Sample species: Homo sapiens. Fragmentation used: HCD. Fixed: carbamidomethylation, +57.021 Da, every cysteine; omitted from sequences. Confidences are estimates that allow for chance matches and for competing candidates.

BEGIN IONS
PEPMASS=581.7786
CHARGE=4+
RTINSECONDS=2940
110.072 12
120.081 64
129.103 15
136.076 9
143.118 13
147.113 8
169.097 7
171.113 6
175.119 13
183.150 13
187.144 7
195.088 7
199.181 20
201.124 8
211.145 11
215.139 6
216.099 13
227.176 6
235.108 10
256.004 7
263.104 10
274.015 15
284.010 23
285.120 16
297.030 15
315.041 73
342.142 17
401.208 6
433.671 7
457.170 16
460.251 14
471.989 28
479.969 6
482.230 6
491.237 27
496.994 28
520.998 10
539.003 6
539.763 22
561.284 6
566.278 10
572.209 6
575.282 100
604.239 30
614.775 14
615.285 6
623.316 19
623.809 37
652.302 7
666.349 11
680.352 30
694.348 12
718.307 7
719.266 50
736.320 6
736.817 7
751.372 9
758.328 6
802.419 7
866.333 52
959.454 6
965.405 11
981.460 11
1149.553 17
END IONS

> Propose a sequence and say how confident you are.
KQEEHVTEPAPLVFDFDGHE
Reliability: near certain, 99%

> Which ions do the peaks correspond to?
575.282: b10^2+ | 120.081: imm. F | 866.333: y7 | 719.266: y6 | 623.809: b11^2+ | 604.239: y5 | 680.352: b12^2+ | 491.237: b8^2+ | 539.763: b9^2+ | 623.316: b16^3+ | 1149.553: b10 | 342.142: y3 | 285.120: y2 | 457.170: y4 | 183.150: internal PL-28 | 110.072: imm. H | 965.405: y8 | 211.145: internal PL | 981.460: b8 | 235.108: internal FD-28 | 263.104: internal FD | 566.278: b10-18^2+ | 751.372: b6 | 201.124: internal VT | 652.302: b5 | 433.671: y7^2+ | 169.097: internal PA | 195.088: internal GH | 482.230: b8-18^2+

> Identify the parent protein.
Clathrin heavy chain 2 (CLTCL1, P53675), residues 1621 to 1640.

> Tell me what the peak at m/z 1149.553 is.
The ion at m/z 1149.553 is b10, corresponding to the first 10 residues (KQEEHVTEPA), charge 1+.

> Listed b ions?
b5, b6, b8, b9, b10, b11, b12 and b16.

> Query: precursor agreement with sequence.
Against the calculated m/z of 581.7762, the error is +4.1 ppm.